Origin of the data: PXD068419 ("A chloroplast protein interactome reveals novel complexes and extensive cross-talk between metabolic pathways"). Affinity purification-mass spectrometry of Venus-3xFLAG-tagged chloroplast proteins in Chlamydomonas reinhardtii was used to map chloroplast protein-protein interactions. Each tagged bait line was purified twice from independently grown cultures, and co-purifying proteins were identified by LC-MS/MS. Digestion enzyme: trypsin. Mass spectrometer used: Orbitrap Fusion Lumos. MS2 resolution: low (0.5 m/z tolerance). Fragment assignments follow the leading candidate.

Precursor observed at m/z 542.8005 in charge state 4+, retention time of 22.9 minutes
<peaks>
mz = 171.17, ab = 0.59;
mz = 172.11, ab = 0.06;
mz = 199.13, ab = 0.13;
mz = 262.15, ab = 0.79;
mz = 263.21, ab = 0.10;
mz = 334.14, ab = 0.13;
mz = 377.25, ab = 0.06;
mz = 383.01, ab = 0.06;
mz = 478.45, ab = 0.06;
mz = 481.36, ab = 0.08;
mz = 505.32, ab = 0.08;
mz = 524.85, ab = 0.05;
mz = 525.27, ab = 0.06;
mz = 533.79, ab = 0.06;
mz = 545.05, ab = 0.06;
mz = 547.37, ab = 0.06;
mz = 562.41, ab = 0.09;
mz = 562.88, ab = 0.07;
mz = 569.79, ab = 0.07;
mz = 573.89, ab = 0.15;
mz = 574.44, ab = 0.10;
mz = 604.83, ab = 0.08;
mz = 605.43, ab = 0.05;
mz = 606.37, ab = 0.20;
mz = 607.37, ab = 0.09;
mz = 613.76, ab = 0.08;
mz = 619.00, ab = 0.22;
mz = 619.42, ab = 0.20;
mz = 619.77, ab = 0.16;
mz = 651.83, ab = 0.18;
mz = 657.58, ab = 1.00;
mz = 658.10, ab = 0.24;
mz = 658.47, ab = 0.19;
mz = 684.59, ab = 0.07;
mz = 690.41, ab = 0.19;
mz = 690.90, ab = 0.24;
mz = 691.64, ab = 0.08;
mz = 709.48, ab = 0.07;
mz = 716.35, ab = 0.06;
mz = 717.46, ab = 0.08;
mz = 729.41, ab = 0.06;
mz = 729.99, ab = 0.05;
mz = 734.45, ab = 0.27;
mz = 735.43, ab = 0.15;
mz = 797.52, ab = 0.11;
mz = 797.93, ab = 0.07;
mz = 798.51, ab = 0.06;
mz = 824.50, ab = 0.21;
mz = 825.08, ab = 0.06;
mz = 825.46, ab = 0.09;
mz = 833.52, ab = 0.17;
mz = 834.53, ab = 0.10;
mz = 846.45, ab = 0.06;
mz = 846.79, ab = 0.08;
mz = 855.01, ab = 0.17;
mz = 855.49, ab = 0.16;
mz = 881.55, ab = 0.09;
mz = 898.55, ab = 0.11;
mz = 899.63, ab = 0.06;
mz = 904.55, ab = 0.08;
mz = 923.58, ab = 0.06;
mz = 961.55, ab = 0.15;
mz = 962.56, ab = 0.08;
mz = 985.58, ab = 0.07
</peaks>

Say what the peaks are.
{"a2": 171.17, "b2": 199.13, "y2": 262.15, "y3": 377.25, "y4": 505.32, "y16^3": 562.41, "y11^2": 573.89, "y5": 606.37, "y5 M+1": 607.37, "y19^3": 657.58, "y6-H2O": 716.35, "y14^2": 729.41, "y6": 734.45, "y6 M+1": 735.43, "y7": 833.52, "y7 M+1": 834.53, "y8": 904.55, "y9": 961.55, "y9 M+1": 962.56, "y19^2": 985.58}

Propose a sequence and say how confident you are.
VVDGLARPVDGKGAVQTKDSR
Assignment confidence: high, 99%
Close rivals: nothing close

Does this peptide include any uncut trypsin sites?
Missed after K12 and K18; count 2.